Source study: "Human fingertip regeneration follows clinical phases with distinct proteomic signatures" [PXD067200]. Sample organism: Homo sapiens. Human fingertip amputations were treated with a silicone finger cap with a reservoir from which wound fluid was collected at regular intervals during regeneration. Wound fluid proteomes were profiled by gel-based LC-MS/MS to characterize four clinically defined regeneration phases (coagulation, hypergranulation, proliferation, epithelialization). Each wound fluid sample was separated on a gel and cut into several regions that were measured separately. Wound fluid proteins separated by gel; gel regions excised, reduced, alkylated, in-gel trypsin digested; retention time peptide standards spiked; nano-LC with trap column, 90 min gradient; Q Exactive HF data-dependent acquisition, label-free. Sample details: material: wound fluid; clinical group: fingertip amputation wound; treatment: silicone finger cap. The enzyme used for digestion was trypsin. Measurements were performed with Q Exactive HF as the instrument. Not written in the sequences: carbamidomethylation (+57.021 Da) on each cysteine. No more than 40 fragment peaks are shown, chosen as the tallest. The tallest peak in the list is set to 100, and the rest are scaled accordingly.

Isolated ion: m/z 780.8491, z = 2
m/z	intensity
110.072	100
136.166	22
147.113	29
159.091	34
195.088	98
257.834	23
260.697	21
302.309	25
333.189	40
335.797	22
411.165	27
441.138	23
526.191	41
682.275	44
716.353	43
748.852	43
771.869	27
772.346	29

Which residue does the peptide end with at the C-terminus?
Residue: lysine (K).

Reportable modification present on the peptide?
Yep: oxidation on M10.

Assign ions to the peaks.
110.07 (imm(H)); 195.09 (b2); 682.28 (b7); 716.35 (y5-CH4SO); 748.85 (prec-CH4SO++); 526.19 (b5); 333.19 (y2); 159.09 (imm(W)); 147.11 (y1); 772.35 (prec-NH3++); 411.17 (b4)

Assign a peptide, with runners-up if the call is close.
HGTDDGVVWM[Oxidation]NWK
ID confidence: 0.98

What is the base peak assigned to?
The peak at m/z 110.072 comes from imm(H), that is, the immonium ion of histidine.

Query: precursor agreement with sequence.
Error +0.6 ppm vs. calculated m/z 780.8486.